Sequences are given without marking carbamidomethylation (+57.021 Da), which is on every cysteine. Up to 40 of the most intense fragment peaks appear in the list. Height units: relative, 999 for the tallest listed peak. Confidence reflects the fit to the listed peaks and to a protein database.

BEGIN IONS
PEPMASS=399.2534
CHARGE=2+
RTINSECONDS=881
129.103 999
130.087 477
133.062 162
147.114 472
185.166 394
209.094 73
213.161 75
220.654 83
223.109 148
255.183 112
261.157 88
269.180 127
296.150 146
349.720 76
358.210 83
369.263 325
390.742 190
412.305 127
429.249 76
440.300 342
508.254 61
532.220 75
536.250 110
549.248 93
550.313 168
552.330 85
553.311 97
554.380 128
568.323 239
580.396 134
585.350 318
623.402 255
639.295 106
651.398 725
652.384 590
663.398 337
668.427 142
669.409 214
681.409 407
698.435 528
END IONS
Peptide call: VLRAPNK [0.99]
Precursor mass error: +0.4 ppm
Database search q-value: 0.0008
Neutral mass: 796.492 Da
Fragment ions:
| m/z | ion |
|---|---|
| 129.103 | y(1)-H2O |
| 130.087 | y(1)-NH3 |
| 147.114 | y(1) |
| 185.166 | a(2) |
| 213.161 | b(2) |
| 220.654 | b(4)^2+ |
| 261.157 | y(2) |
| 269.180 | b(5)^2+ |
| 349.720 | y(6)^2+ |
| 358.210 | y(3) |
| 369.263 | b(3) |
| 390.742 | p-NH3^2+ |
| 412.305 | a(4) |
| 429.249 | y(4) |
| 440.300 | b(4) |
| 568.323 | y(5)-NH3 |
| 585.350 | y(5) |
| 623.402 | a(6) |
| 651.398 | b(6) |
| 681.409 | y(6)-NH3 |
| 698.435 | y(6) |

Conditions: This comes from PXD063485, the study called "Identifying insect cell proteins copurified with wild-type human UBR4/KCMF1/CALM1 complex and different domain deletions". The sample comes from Trichoplusia ni. Sample details: strain: High Five cells; material: purified recombinant human UBR4/KCMF1/CALM1 complex with copurified insect proteins; extract: HisTrap affinity and size-exclusion purification. Proteins were subjected to digestion with trypsin. Spectra were recorded on Orbitrap Exploris 480 using HCD fragmentation.